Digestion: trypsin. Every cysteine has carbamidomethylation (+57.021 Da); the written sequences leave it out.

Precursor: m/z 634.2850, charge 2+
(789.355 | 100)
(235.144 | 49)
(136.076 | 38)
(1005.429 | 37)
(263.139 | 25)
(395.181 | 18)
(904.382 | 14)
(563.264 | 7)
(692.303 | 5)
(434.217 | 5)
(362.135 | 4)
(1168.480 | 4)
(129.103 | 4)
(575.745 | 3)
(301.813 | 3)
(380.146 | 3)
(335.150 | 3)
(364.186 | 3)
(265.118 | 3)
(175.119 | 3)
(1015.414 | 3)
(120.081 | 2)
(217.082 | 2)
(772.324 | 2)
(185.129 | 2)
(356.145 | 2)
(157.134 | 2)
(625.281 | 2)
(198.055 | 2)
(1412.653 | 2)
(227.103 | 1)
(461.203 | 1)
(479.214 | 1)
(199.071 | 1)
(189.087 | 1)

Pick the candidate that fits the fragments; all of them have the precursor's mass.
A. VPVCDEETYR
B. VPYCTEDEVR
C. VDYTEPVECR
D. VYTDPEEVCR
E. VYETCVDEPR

Option D.

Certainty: confident, 99%
Assigned peaks: 175.119 (y1) | 335.150 (y2) | 434.217 (y3) | 563.264 (y4) | 692.303 (y5) | 789.355 (y6) | 395.181 (y6^2+) | 904.382 (y7) | 1005.429 (y8) | 263.139 (b2) | 364.186 (b3) | 479.214 (b4) | 772.324 (y6-NH3) | 575.745 (y9-H2O^2+) | 461.203 (b4-H2O) | 235.144 (a2) | 625.281 (prec-H2O^2+) | 189.087 (TD-CO internal) | 199.071 (TD-H2O internal) | 217.082 (TD internal) | 227.103 (PE internal) | 265.118 (YT internal) | 356.145 (PEE internal) | 362.135 (YTD-H2O internal) | 380.146 (YTD internal) | 136.076 (immonium Y)